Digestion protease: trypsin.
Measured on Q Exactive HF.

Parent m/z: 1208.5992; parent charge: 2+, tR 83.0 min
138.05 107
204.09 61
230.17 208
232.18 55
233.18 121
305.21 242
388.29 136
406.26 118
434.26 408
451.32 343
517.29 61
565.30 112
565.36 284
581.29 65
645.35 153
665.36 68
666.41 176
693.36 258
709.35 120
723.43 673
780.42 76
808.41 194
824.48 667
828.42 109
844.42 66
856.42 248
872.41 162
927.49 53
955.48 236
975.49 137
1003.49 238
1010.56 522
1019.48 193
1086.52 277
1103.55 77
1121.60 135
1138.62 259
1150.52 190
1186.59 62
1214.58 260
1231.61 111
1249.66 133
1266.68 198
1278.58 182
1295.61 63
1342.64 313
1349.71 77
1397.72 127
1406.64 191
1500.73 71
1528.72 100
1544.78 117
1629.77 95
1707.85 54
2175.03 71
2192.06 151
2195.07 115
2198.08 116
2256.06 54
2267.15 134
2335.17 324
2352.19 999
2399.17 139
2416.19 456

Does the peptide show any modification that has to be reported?
Yes. What should be reported: a TMTpro tag on the N-terminus, oxidation on M2 and a TMTpro tag on K14.

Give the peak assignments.
- whole tag, 305.21
- a1, 406.26
- b1, 434.26
- y1, 451.32
- b2-CH4SO, 517.29
- y2, 565.36
- b2, 581.29
- b3-CH4SO, 645.35
- y3, 666.41
- b3, 709.35
- y4, 723.43
- b4-CH4SO, 808.41
- y5, 824.48
- a4, 844.42
- b4, 872.41
- b5-CH4SO, 955.48
- y6, 1010.56
- b5, 1019.48
- b6-CH4SO, 1086.52
- y7-NH3, 1121.60
- y7, 1138.62
- b6, 1150.52
- b7-CH4SO, 1214.58
- y8-NH3, 1249.66
- y8, 1266.68
- b7, 1278.58
- b8-CH4SO, 1342.64
- y9, 1397.72
- b8, 1406.64
- b9-CH4SO, 1528.72
- y10, 1544.78
- b10-CH4SO, 1629.77
- y11, 1707.85
- parent, 2416.19

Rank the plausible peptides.
[TMTpro]-EM[Oxidation]QYFMQQWTGTNK[TMTpro] (prob. 99%)